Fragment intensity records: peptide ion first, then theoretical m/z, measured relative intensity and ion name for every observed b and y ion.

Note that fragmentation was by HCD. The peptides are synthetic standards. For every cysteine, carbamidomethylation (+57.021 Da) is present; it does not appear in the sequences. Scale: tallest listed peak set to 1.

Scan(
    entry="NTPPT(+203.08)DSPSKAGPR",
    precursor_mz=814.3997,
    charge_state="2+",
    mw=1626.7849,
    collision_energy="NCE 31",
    MZ=np.array([216.098, 313.151, 329.193, 400.230, 706.854, 712.410, 799.442, 914.469, 1315.649, 1412.702]),
    y=np.array([0.080, 0.020, 0.020, 0.020, 1.000, 0.060, 0.170, 0.030, 0.050, 0.070]),
    ion=["b2", "b3", "y3", "y4", "y12++", "y7", "y8", "y9", "y11", "y12"]
)

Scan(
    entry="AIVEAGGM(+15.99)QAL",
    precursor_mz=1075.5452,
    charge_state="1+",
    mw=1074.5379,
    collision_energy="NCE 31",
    MZ=np.array([185.128, 203.139, 284.197, 331.198, 413.239, 478.233, 484.277, 541.298, 592.276, 598.320, 663.313, 745.355, 792.356, 873.413, 944.451]),
    y=np.array([0.630, 0.150, 0.580, 0.590, 0.860, 0.590, 0.560, 0.310, 0.480, 1.000, 0.640, 0.870, 0.260, 0.690, 0.500]),
    ion=["b2", "y2", "b3", "y3", "b4", "y4", "b5", "b6", "y6", "b7", "y7", "b8", "y8", "b9", "b10"]
)

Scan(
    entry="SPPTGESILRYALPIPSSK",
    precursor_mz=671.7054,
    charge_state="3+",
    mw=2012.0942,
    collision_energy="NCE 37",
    MZ=np.array([147.113, 185.092, 234.145, 282.145, 321.177, 418.230, 531.314, 628.366, 722.930, 741.451, 815.962, 866.486, 890.486, 915.012, 975.551, 1244.736, 1444.852, 1630.916]),
    y=np.array([0.080, 0.280, 0.240, 0.030, 0.150, 1.000, 0.030, 0.120, 0.020, 0.040, 0.030, 0.050, 0.020, 0.130, 0.020, 0.020, 0.010, 0.010]),
    ion=["y1", "b2", "y2", "b3", "y3", "y4", "y5", "y6", "y13++", "y7", "y15++", "y16++", "b17++", "y17++", "y9", "y11", "y13", "y15"]
)

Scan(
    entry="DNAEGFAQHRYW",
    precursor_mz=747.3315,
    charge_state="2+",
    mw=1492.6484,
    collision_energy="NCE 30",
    MZ=np.array([205.097, 230.077, 301.114, 368.160, 487.178, 504.246, 524.262, 532.757, 563.755, 597.278, 632.797, 645.286, 661.320, 689.818, 789.379, 860.416, 970.401, 1007.485, 1064.506, 1193.549, 1264.586]),
    y=np.array([0.340, 1.000, 0.510, 0.090, 0.100, 0.100, 0.370, 0.320, 0.220, 0.260, 0.370, 0.240, 0.530, 0.320, 0.470, 0.740, 0.090, 0.290, 0.980, 0.420, 0.170]),
    ion=["y1", "b2", "b3", "y2", "b5", "y7++", "y3", "y8++", "b10++", "y9++", "y10++", "b11++", "y4", "y11++", "y5", "y6", "b9", "y7", "y8", "y9", "y10"]
)

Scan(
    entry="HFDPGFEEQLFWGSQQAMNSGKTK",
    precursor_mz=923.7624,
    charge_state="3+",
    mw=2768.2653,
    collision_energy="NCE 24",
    MZ=np.array([147.113, 285.135, 400.162, 600.770, 711.843, 785.378, 905.949, 964.488, 1087.448, 1185.563, 1200.532, 1236.600, 1243.076, 1316.610, 1347.600, 1422.679]),
    y=np.array([0.200, 0.800, 0.800, 0.400, 0.400, 0.200, 0.200, 0.200, 0.200, 1.000, 0.400, 0.600, 0.800, 0.200, 0.400, 0.200]),
    ion=["y1", "b2", "b3", "b10++", "y13++", "y14++", "y16++", "y9", "b9", "y21++", "b10", "y12", "y22++", "y23++", "b11", "y13"]
)

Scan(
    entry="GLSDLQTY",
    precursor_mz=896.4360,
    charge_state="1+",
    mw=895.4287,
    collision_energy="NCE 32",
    MZ=np.array([171.113, 182.081, 258.145, 283.129, 373.172, 411.187, 486.256, 614.314, 715.362]),
    y=np.array([0.460, 0.390, 0.130, 0.090, 1.000, 0.170, 0.510, 0.140, 0.120]),
    ion=["b2", "y1", "b3", "y2", "b4", "y3", "b5", "b6", "b7"]
)

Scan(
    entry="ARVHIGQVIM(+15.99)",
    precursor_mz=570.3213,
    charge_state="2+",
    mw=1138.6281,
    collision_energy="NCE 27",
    MZ=np.array([166.053, 279.137, 378.206, 381.722, 431.256, 464.273, 487.798, 563.286, 577.357, 634.378, 676.370, 762.437, 861.505, 912.497, 974.589]),
    y=np.array([0.412, 0.431, 0.059, 0.333, 1.000, 0.157, 0.412, 0.078, 0.255, 0.059, 0.059, 0.177, 0.451, 0.020, 0.314]),
    ion=["y1", "y2", "y3", "b7++", "b8++", "b4", "b9++", "y5", "b5", "b6", "y6", "b7", "b8", "y8", "b9"]
)

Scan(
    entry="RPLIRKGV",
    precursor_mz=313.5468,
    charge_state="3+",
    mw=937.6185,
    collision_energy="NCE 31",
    MZ=np.array([118.086, 175.108, 254.161, 286.698, 303.203, 318.719, 367.245, 382.766, 391.766, 411.277, 459.304, 480.329, 572.388, 636.430, 685.472, 782.525]),
    y=np.array([0.300, 0.050, 0.990, 0.060, 0.190, 0.670, 1.000, 0.720, 0.360, 0.420, 0.500, 0.320, 0.550, 0.040, 0.370, 0.310]),
    ion=["y1", "y2", "b2", "y5++", "y3", "b5++", "b3", "b6++", "y7++", "b7++", "y4", "b4", "y5", "b5", "y6", "y7"]
)

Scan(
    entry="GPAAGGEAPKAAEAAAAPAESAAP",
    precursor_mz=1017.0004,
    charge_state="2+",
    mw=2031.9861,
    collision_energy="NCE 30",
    MZ=np.array([187.108, 226.119, 258.145, 297.156, 354.177, 540.241, 554.275, 589.794, 625.312, 642.309, 660.831, 696.349, 713.346, 836.426, 844.916, 888.432, 907.463, 923.950, 978.500, 1107.543, 1178.580, 1249.617, 1320.654, 1391.691, 1488.744, 1775.856, 1846.893]),
    y=np.array([1.000, 0.060, 0.170, 0.060, 0.030, 0.100, 0.040, 0.110, 0.240, 0.120, 0.240, 0.110, 0.140, 0.030, 0.030, 0.040, 0.050, 0.040, 0.050, 0.080, 0.130, 0.250, 0.970, 0.440, 0.030, 0.030, 0.090]),
    ion=["y2", "b3", "y3", "b4", "b5", "b7", "b13++", "b14++", "b15++", "y7", "b16++", "b17++", "y8", "b10", "b20++", "b21++", "b11", "b22++", "b12", "b13", "b14", "b15", "b16", "b17", "b18", "b21", "b22"]
)

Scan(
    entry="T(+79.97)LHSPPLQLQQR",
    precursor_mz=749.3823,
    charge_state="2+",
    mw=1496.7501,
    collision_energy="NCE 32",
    MZ=np.array([431.236, 432.164, 441.761, 490.288, 519.196, 533.804, 544.320, 602.333, 658.875, 672.379, 882.516, 979.568, 1066.600]),
    y=np.array([0.020, 0.040, 0.010, 0.200, 0.020, 0.020, 0.020, 0.100, 0.020, 0.030, 0.100, 1.000, 0.910]),
    ion=["y3", "b3", "y7++", "y8++", "b4", "y9++", "y4", "y10++", "y11++", "y5", "y7", "y8", "y9"]
)

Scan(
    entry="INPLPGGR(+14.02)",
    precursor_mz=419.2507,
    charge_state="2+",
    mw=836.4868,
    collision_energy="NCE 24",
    MZ=np.array([189.135, 200.619, 228.134, 257.161, 305.687, 325.187, 362.709, 400.230, 438.271, 513.314, 610.367, 724.410]),
    y=np.array([0.020, 0.070, 0.330, 0.020, 0.410, 0.090, 0.070, 0.770, 0.020, 0.040, 1.000, 0.030]),
    ion=["y1", "y4++", "b2", "y5++", "y6++", "b3", "y7++", "y4", "b4", "y5", "y6", "y7"]
)

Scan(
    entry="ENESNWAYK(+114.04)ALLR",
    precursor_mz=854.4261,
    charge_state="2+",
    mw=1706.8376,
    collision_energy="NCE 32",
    MZ=np.array([175.119, 244.093, 288.203, 373.135, 401.287, 472.324, 567.825, 574.210, 714.462, 760.290, 877.525, 948.562, 1134.642, 1248.685, 1335.717, 1464.759]),
    y=np.array([0.210, 0.200, 0.140, 0.090, 0.160, 0.330, 0.040, 0.040, 0.310, 0.030, 0.650, 1.000, 0.530, 0.270, 0.340, 0.080]),
    ion=["y1", "b2", "y2", "b3", "y3", "y4", "y8++", "b5", "y5", "b6", "y6", "y7", "y8", "y9", "y10", "y11"]
)

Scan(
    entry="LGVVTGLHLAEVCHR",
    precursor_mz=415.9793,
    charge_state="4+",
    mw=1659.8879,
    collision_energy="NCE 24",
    MZ=np.array([171.113, 175.119, 270.181, 286.142, 312.178, 341.171, 386.182, 397.873, 431.556, 442.724, 464.579, 472.209, 497.601, 511.253, 516.609, 567.795, 571.277, 596.306, 646.830, 696.364, 700.320, 771.357, 884.441, 1021.500]),
    y=np.array([0.100, 0.020, 0.040, 0.020, 0.030, 0.020, 0.010, 0.030, 0.170, 0.030, 0.280, 0.050, 0.040, 0.110, 0.070, 0.030, 0.040, 0.300, 1.000, 0.730, 0.050, 0.080, 0.050, 0.010]),
    ion=["b2", "y1", "b3", "y4++", "y2", "y8+++", "y6++", "y10+++", "y11+++", "y7++", "y12+++", "y3", "y13+++", "y8++", "y14+++", "y9++", "y4", "y10++", "y11++", "y12++", "y5", "y6", "y7", "y8"]
)

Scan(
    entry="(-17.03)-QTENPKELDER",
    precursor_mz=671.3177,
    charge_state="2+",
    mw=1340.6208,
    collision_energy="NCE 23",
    MZ=np.array([175.119, 213.087, 304.162, 342.130, 419.188, 443.735, 456.173, 500.757, 532.273, 565.278, 661.315, 681.320, 789.410, 810.363, 886.463, 923.447, 1038.474]),
    y=np.array([0.060, 0.010, 1.000, 0.020, 0.050, 0.140, 0.050, 0.080, 0.080, 0.020, 0.120, 0.010, 0.020, 0.050, 0.120, 0.020, 0.500]),
    ion=["y1", "b2", "y2", "b3", "y3", "y7++", "b4", "y8++", "y4", "y9++", "y5", "b6", "y6", "b7", "y7", "b8", "b9"]
)